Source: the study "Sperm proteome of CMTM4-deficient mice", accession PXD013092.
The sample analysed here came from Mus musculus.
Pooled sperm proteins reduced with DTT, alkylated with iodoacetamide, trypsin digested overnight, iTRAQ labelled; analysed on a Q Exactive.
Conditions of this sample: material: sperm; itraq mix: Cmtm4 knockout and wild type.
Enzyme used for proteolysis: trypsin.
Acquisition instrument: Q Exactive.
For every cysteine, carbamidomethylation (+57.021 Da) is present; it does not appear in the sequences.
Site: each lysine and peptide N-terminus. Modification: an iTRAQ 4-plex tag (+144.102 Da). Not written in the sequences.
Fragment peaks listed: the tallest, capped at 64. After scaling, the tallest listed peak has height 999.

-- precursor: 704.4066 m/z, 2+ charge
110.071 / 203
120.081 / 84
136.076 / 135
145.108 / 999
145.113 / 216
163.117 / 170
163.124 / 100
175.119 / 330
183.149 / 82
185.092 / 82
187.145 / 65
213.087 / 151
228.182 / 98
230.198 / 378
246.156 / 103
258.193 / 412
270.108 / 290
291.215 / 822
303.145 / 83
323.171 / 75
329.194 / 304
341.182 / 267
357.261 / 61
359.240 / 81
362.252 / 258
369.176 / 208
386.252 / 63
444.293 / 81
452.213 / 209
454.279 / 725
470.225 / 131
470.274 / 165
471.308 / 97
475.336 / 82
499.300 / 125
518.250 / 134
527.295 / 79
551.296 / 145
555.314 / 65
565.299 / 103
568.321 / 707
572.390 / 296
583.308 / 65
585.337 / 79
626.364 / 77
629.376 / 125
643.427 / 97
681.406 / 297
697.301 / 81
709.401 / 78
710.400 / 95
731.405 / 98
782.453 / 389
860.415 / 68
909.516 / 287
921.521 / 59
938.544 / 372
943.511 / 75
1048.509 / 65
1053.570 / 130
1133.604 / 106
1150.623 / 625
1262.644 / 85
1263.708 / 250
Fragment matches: y1+ +K at 291.215; y2+ +Y at 454.279; y3+ +N at 568.321; y4+ +I at 681.406; y5+ +T at 782.453; y7+ +GV at 938.544; y8+ +D at 1053.570; y9+ +P at 1150.623; b1+ +L at 258.193; b3+ +PD at 470.274; b4+ +G at 527.295; b5+ +V at 626.364; y3-NH3+ at 551.296; y7-NH3+ at 921.521; y9-NH3+ at 1133.604; b6-H2O+ at 709.401; a1+ at 230.198; a4+ at 499.300; int(PD-CO) at 185.092; int(PD) at 213.087; int(PDG) at 270.108; int(PDGV) at 369.176; int(PDGVT) at 470.225; int(PDGVTI) at 583.308; Y immonium at 136.076; whole tag at 145.108
Putative IDs:
1. LPDGVTINYK [0.99]
Modifications: only the fixed ones | Calculated monoisotopic mass: 1406.8013 Da | Precursor mass error: -1.9 ppm | Explained intensity: 60% | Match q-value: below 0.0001 | From protein: Integrin beta-1 (Itgb1, P09055) | Species: Mus musculus